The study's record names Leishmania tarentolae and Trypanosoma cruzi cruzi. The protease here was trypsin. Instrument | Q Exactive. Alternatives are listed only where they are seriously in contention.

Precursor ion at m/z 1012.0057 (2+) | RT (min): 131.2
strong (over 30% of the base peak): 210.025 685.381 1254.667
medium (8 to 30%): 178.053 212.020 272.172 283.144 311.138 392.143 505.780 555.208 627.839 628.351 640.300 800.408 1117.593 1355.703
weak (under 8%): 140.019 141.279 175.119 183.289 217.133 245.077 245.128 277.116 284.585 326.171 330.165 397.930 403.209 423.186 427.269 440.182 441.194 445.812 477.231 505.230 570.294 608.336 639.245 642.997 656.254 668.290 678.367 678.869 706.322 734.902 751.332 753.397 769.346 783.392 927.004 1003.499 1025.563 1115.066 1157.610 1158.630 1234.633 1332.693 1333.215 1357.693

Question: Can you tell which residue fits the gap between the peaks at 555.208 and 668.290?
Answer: The separation is 113.082, consistent with leucine or isoleucine (L/I) at residue mass 113.084.

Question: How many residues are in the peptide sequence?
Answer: Residues: 17.

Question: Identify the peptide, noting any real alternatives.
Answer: YFEDITPFPLN[Deamidated]GPKMPR 0.99

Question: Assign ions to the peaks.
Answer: 175.119 (y1) | 272.172 (y2) | 403.209 (y3) | 628.351 (y5) | 685.381 (y6) | 800.408 (y7) | 505.780 (y9++) | 1157.610 (y10) | 1254.667 (y11) | 627.839 (y11++) | 1355.703 (y12) | 678.367 (y12++) | 734.902 (y13++) | 311.138 (b2) | 440.182 (b3) | 555.208 (b4) | 668.290 (b5) | 769.346 (b6) | 783.392 (y7-NH3) | 751.332 (b6-H2O) | 283.144 (a2) | 640.300 (a5) | 1003.499 (p-NH3++) | 217.133 (int(PF-CO)) | 245.077 (int(ED)) | 245.128 (int(PF)) | 277.116 (int(FE)) | 326.171 (int(PLN[Deamidated])) | 330.165 (int(DIT)) | 392.143 (int(FED)) | 505.230 (int(FEDI)) | 570.294 (int(PFPLN[Deamidated])) | 608.336 (int(PLN[Deamidated]GPK)) | 678.869 (y12++ 13C)

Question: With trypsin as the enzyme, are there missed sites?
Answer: The chain stayed uncut after K14, which makes 1.

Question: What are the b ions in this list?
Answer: b2, b3, b4, b5 and b6.

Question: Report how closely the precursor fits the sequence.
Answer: Compared with the calculated m/z (1012.0033), the error amounts to +2.4 ppm.

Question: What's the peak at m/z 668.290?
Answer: The peak at m/z 668.290 is the ion b5, which here means the first 5 residues (YFEDI), charge 1+.